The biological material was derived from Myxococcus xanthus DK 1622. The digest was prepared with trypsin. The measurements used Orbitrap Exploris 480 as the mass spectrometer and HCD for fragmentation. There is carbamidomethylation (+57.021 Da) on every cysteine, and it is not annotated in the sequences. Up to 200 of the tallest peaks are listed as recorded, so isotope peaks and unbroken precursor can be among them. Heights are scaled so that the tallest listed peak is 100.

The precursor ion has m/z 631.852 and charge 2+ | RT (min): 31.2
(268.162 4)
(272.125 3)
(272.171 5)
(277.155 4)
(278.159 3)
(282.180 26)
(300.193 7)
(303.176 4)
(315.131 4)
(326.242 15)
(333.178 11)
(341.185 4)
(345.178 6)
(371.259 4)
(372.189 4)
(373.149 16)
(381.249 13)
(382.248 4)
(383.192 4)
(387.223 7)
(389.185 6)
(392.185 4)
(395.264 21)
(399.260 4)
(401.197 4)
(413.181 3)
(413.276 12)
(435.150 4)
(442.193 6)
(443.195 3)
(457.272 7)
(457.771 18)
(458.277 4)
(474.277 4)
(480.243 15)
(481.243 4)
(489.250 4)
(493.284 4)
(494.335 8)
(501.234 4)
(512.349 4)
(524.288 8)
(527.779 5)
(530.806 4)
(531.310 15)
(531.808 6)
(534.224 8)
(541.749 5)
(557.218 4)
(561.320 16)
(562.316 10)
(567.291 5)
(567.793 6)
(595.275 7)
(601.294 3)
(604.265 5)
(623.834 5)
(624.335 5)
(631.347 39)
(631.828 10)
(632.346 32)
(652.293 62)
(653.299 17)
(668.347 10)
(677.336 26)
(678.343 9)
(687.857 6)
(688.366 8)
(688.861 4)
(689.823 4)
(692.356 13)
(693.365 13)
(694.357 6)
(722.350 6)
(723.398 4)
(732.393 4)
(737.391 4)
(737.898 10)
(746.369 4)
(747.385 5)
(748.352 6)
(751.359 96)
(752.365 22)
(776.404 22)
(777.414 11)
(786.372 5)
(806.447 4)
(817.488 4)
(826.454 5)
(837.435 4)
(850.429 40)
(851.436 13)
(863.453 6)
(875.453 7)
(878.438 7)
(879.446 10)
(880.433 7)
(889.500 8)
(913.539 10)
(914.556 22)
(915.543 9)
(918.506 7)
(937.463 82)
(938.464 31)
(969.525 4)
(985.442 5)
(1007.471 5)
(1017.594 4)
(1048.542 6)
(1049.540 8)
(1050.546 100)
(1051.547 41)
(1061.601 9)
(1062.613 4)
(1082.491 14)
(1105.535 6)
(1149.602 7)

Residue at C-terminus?
That is lysine (K).

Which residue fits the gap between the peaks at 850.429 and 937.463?
Between the peaks lies a gap of 87.034, matching serine (S), for which the residue mass is 87.032.

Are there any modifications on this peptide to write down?
None.

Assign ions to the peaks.
* 333.178 = y3
* 480.243 = y4
* 595.275 = y5
* 652.293 = y6
* 751.359 = y7
* 850.429 = y8
* 937.463 = y9
* 1050.546 = y10
* 1149.602 = y11
* 326.242 = b3
* 413.276 = b4
* 512.349 = b5
* 395.264 = b4-H2O
* 494.335 = b5-H2O
* 272.125 = VGD internal
* 282.180 = VLS-H2O internal
* 300.193 = VLS internal
* 399.260 = VLSV internal
* 435.150 = GDFD internal
* 481.243 = y4 isotope
* 653.299 = y6 isotope
* 752.365 = y7 isotope
* 851.436 = y8 isotope
* 938.464 = y9 isotope
* 1051.547 = y10 isotope

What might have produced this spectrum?
LVLSVVGDFDAK
ID confidence: near certain, 99%
Probably co-isolated: TKDPTQDPEWMSLWR/3 at m/z 630.63, with b3 345.178, y5 692.356, y6 878.438, y7 1007.471